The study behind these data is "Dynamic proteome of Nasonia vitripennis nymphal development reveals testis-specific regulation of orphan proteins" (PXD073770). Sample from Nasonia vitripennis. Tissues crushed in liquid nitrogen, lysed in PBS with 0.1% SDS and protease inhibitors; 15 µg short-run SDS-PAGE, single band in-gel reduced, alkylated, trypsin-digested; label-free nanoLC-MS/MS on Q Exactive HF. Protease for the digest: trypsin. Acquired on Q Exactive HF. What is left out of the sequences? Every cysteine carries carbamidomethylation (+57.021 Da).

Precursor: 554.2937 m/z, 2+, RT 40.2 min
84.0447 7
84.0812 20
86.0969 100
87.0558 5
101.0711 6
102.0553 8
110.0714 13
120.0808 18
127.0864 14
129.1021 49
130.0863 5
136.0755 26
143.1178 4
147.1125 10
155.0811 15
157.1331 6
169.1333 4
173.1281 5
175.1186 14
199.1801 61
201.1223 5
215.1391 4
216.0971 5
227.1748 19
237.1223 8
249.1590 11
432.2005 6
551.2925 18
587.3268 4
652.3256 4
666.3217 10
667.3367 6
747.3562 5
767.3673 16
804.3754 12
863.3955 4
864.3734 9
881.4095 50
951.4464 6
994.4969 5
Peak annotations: y1 175.1186; y4 551.2925; y5 666.3217; y6 767.3673; y7 881.4095; y8 994.4969; b2 227.1748; y7-H2O 863.3955; y7-H2O^2+ 432.2005; a2 199.1801; internal NT 216.0971; Imm-L/I 86.0969; Imm-N 87.0558; Imm-Y 136.0755
Candidate sequences:
1. LLNTDYNVR, probability 99%
Modified residues: none
Molecular formula: C48H78N14O16
Calculated monoisotopic mass: 1106.5720 Da
Precursor mass error: +0.7 ppm
Matched intensity: 57%
Residues whose order the peaks leave open: Y6-V8